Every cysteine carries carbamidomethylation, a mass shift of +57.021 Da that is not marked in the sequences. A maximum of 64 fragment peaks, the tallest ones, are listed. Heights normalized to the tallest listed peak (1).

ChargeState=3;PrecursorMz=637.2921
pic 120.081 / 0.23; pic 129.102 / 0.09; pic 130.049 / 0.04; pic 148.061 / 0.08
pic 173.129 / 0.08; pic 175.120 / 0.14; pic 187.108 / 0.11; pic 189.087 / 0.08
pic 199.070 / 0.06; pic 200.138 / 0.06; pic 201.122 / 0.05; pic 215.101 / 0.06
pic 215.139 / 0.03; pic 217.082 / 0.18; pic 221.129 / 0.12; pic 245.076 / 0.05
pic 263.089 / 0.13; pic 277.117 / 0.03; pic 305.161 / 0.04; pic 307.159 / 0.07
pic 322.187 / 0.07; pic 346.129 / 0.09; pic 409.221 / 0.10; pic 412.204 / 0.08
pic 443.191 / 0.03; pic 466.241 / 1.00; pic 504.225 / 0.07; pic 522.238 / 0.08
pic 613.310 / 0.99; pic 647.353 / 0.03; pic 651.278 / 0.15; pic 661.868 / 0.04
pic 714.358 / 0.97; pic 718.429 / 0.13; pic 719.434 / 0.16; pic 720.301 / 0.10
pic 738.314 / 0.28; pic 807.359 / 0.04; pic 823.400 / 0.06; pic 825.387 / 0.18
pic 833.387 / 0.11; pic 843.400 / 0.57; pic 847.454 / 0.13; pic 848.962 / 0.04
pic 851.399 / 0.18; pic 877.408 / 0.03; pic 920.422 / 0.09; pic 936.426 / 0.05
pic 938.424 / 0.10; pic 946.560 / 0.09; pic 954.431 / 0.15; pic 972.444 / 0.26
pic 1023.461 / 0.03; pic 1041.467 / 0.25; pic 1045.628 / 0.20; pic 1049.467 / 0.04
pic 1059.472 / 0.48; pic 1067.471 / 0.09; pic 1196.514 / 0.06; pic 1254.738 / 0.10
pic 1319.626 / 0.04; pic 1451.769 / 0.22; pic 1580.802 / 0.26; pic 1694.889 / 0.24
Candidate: MDKFESISEETFGSFR
Probability correct: 99%
Error: -1.0 ppm
Explained intensity: 73%
Protein match: Brain tumor protein-like (LOC113508404, A0A7E5X1Z5)
Protein positions: 363-378
Taxon: Trichoplusia ni
Order taken from the database: M1-F4
Assigned peaks: 120.081 (F immonium), 173.129 (internal-SI-CO), 175.120 (y1), 189.087 (internal-ES-CO), 199.070 (internal-ES-H2O), 201.122 (internal-SI), 217.082 (internal-ES), 277.117 (internal-FE), 305.161 (y2-NH3), 307.159 (y5²⁺), 322.187 (y2), 409.221 (y3), 466.241 (y4), 504.225 (b4-H2O), 522.238 (b4), 613.310 (y5), 651.278 (b5), 714.358 (y6), 720.301 (b6-H2O), 738.314 (b6), 823.400 (y14-H2O²⁺), 825.387 (y7-H2O), 833.387 (b7-H2O), 843.400 (y7), 851.399 (b7), 920.422 (b8-H2O), 938.424 (b8), 954.431 (y8-H2O), 972.444 (y8), 1041.467 (y9-H2O), 1049.467 (b9-H2O), 1059.472 (y9), 1067.471 (b9), 1196.514 (b10)

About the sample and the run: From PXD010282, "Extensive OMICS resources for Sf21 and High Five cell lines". Organisms in this study: Spodoptera frugiperda and Trichoplusia ni. Sample conditions: strain: High Five; material: cells; extract: tryptic peptides, high pH reversed-phase prefractionated; method: MaxQuant Andromeda peak list, HCD FTMS. Peptides were generated by digestion with trypsin. Processing: isotope clusters collapsed and converted to charge 1; other peaks left as measured.